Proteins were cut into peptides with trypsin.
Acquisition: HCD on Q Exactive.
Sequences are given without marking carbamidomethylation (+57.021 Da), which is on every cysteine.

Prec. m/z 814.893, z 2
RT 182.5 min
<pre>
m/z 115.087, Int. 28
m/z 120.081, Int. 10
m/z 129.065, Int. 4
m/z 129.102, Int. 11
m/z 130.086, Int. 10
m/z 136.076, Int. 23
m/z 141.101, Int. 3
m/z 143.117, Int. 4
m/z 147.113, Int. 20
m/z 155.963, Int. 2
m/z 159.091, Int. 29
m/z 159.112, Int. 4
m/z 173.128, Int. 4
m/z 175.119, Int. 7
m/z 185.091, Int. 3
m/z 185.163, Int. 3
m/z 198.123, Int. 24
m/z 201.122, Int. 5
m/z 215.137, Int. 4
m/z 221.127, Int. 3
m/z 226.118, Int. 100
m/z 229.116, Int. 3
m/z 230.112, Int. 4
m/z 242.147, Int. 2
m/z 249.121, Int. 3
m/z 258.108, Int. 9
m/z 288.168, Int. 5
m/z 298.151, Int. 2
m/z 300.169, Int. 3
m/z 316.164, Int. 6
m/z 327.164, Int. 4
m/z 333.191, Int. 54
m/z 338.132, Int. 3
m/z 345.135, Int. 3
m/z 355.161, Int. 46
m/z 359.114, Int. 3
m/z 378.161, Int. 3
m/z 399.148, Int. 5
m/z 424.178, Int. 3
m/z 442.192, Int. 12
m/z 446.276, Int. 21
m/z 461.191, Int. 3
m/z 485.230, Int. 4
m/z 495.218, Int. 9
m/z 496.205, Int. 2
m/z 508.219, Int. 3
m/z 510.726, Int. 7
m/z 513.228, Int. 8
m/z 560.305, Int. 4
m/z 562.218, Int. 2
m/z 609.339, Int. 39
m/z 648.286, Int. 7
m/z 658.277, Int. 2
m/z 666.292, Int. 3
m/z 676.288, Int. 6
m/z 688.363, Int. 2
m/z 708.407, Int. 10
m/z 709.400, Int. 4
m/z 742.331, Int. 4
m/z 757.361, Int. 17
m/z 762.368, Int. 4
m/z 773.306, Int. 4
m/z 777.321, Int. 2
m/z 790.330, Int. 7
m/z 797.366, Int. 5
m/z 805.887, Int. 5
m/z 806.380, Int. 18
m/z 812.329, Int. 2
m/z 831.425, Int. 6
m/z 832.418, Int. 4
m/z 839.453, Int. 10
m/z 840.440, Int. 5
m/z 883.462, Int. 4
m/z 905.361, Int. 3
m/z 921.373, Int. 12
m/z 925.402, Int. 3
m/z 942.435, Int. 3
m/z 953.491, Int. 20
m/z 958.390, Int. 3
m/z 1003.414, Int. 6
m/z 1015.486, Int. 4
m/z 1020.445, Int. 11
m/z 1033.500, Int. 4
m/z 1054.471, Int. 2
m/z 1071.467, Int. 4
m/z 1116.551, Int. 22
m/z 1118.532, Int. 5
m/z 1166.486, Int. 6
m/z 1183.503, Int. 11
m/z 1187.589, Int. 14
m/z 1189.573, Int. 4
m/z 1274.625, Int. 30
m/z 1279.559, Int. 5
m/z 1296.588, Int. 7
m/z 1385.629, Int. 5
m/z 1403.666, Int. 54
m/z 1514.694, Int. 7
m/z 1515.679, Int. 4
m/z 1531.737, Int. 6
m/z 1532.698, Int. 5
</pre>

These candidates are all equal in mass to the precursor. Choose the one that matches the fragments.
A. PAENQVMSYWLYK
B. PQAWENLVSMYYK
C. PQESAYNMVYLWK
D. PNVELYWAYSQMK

Option C. b and y ions matched to peaks: 4 for A, 4 for B, 22 for C and 3 for D.

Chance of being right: 99%
Annotation: 129.102 y1-H2O, 130.086 y1-NH3, 136.076 Y immonium, 147.113 y1, 159.091 W immonium, 198.123 a2, 226.118 b2, 230.112 int. QE-CO, 258.108 int. QE, 300.169 int. LW, 316.164 y2-NH3, 327.164 a3, 333.191 y2, 338.132 b3-NH3, 355.161 b3, 424.178 b4-H2O, 442.192 b4, 446.276 y3, 495.218 b5-H2O, 496.205 b5-NH3, 508.219 int. YNMV, 513.228 b5, 609.339 y4, 658.277 b6-H2O, 676.288 b6, 708.407 y5, 757.361 y12-H2O++, 773.306 b7-NH3, 790.330 b7, 805.887 prec-H2O++, 806.380 prec-NH3++, 839.453 y6, 921.373 b8, 953.491 y7, 1003.414 b9-NH3, 1020.445 b9, 1116.551 y8, 1166.486 b10-NH3, 1183.503 b10, 1187.589 y9, 1274.625 y10, 1279.559 b11-NH3, 1296.588 b11, 1403.666 y11, 1514.694 y12-NH3, 1531.737 y12